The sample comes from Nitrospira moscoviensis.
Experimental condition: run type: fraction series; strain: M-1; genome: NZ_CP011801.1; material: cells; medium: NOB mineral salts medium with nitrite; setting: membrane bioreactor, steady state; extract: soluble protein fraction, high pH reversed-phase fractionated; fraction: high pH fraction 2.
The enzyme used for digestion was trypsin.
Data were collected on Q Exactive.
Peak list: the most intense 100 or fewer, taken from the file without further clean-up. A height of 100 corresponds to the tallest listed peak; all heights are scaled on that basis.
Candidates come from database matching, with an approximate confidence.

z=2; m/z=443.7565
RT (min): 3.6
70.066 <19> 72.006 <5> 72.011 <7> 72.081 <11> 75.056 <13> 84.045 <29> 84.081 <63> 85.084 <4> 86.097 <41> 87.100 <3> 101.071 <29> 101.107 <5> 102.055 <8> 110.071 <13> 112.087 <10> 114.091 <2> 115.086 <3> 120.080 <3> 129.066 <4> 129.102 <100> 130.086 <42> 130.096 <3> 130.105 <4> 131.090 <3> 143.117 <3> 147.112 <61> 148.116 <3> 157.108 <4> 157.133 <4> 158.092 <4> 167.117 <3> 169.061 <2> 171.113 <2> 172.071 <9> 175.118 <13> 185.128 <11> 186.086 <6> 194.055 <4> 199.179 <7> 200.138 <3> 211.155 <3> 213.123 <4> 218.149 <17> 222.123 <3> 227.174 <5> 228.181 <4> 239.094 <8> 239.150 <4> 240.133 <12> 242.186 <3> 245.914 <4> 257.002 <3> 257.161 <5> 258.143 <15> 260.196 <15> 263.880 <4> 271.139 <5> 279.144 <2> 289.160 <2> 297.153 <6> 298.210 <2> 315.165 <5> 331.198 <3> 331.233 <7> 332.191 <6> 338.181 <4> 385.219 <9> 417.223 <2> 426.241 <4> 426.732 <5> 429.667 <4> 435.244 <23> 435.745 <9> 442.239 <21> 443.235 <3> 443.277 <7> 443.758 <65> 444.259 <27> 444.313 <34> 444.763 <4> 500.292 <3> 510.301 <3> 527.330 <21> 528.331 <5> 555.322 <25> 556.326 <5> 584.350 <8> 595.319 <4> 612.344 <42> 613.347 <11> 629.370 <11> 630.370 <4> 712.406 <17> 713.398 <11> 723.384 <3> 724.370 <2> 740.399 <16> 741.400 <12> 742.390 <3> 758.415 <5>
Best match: RVEGLGQK
Certainty: firm
Chemical formula: C37H67N13O12; Calculated mass: 885.5032 Da; Precursor mass error: -5.4 ppm; Intensity explained: 67%; Protein match: Putative Tol-Pal system protein YbgF (Modular protein) (NITMOv2_3694, A0A0K2GGL8); Residues: 303-310; Measured neutral mass: 885.498 Da; Order not fixed by the main ion series: R1-E3, G4-L5
Peak labels: 72.081 Imm-V | 84.045 Imm-E-H2O | 84.081 Imm-K-NH3 | 85.084 Imm-K-NH3 isotope | 86.097 Imm-L/I | 87.100 Imm-L/I isotope | 101.071 Imm-Q | 101.107 Imm-K | 102.055 Imm-E | 112.087 Imm-R-NH3 | 129.102 y1-H2O | 130.086 y1-NH3 | 130.105 y1-H2O isotope | 131.090 y1-NH3 isotope | 147.112 y1 | 148.116 y1 isotope | 228.181 a2 | 239.150 b2-NH3 | 257.161 y2-H2O | 258.143 y2-NH3 | 315.165 y3-NH3 | 332.191 y3 | 385.219 b3 | 435.244 parent-NH3++ | 435.745 parent-NH3++ isotope | 443.758 parent++ | 444.259 parent++ isotope | 444.763 parent++ 2nd isotope | 527.330 a5 | 528.331 a5 isotope | 555.322 b5 | 556.326 b5 isotope | 584.350 a6 | 595.319 b6-NH3 | 612.344 b6 | 613.347 b6 isotope | 712.406 a7 | 740.399 b7 | 741.400 b7 isotope